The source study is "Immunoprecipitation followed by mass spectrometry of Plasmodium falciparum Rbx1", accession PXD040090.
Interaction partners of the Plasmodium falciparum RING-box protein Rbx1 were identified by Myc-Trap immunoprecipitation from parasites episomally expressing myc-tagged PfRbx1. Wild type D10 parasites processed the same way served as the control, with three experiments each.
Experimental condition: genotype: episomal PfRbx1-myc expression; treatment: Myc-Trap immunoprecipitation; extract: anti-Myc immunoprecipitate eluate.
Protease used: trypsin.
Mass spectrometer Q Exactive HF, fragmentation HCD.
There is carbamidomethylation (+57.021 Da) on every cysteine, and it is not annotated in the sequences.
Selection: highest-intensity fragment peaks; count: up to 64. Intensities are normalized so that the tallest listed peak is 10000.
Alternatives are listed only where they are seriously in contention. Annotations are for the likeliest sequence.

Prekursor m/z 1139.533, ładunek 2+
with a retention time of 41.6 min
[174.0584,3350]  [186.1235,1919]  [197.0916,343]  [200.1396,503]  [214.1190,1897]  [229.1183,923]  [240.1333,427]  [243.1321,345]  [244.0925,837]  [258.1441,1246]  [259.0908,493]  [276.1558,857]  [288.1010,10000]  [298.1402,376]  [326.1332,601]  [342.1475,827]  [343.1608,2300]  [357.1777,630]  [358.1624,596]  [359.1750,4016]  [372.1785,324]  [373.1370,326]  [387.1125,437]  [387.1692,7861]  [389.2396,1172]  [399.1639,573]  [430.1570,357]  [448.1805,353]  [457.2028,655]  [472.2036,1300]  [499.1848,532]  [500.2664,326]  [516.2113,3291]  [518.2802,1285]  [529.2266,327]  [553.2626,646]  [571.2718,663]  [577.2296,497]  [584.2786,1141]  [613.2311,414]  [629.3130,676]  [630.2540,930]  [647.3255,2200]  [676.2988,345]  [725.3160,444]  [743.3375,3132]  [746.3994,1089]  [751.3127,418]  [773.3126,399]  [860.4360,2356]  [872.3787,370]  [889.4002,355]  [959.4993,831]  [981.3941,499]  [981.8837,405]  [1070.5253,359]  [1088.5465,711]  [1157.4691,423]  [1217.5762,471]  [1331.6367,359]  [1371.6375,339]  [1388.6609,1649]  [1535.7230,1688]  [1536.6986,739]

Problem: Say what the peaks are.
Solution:
b1	174.0584
internal NV-CO	186.1235
internal NV	214.1190
internal VE	229.1183
internal EI	243.1321
internal EN	244.0925
y2-H2O	258.1441
internal EE	259.0908
y2	276.1558
b2	288.1010
internal NVE	343.1608
internal ENI	357.1777
internal EEV	358.1624
a3	359.1750
internal EEI	372.1785
internal NEE	373.1370
b3	387.1692
y3	389.2396
internal GNEE	430.1570
internal FGNE	448.1805
internal NVEN	457.2028
internal NEEV	472.2036
b4-NH3	499.1848
y4-H2O	500.2664
b4	516.2113
y4	518.2802
b5-NH3	613.2311
y5-H2O	629.3130
b5	630.2540
y5	647.3255
b6	743.3375
y6	746.3994
y7	860.4360
y8	959.4993
y9-H2O	1070.5253
y9	1088.5465
y10	1217.5762
y11	1331.6367
y12-NH3	1371.6375
y12	1388.6609
y13	1535.7230

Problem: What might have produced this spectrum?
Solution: [+42.0106]-MNVENIFGNEEVNVEEIEK
Posterior probability: 0.99
Next best: none

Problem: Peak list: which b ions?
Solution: b1, b2, b3, b4, b5 and b6.

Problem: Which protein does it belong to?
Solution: 26S protease regulatory subunit 6A, putative (PF3D7_1130400, Q8II60), residues 1 to 19.

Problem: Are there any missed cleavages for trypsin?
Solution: None.